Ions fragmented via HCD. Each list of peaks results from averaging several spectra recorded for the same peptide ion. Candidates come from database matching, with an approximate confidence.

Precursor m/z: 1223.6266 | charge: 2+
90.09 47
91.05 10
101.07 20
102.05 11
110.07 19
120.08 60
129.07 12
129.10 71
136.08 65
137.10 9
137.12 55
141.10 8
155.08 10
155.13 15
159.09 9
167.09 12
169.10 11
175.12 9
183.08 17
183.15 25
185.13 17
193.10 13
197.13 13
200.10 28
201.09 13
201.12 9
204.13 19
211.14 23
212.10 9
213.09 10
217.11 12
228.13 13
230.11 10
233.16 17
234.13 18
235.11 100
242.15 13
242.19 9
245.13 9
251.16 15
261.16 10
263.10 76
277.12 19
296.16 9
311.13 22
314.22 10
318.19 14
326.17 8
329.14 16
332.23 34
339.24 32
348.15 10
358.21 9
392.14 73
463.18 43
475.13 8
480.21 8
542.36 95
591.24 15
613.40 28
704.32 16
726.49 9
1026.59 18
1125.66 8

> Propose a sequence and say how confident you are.
1) DFEAQLASTETQVGNELAPLKGK (very high, 99%)

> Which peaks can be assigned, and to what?
101.07 -> Imm-Q; 102.05 -> Imm-E; 120.08 -> Imm-F; 129.10 -> y1-H2O; 141.10 -> internal AP-CO; 169.10 -> internal AP; 183.08 -> internal EA-H2O; 183.15 -> internal PL-CO; 185.13 -> internal LA; 200.10 -> internal AQ; 201.09 -> internal EA; 204.13 -> y2; 211.14 -> internal PL; 212.10 -> internal TQ-H2O; 228.13 -> internal QV; 230.11 -> internal TQ; 235.11 -> a2; 242.15 -> internal QL; 242.19 -> internal LK; 263.10 -> b2; 277.12 -> internal FE; 311.13 -> internal EAQ-H2O; 314.22 -> y3-H2O; 329.14 -> internal EAQ; 332.23 -> y3; 339.24 -> internal PLK; 348.15 -> internal FEA; 392.14 -> b3; 463.18 -> b4; 542.36 -> y5; 591.24 -> b5; 613.40 -> y6; 704.32 -> b6; 726.49 -> y7; 1026.59 -> y10; 1125.66 -> y11

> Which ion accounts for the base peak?
It is a2 at m/z 235.11: the first 2 residues (DF), charge 1+, minus CO.

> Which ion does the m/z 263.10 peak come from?
The m/z 263.10 peak is b2, meaning the first 2 residues (DF), charge 1+.

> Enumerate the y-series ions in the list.
y2, y3, y5, y6, y7, y10 and y11.

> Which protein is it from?
High-affinity zinc uptake system protein ZnuA (znuA, P39172), residues 179 to 201.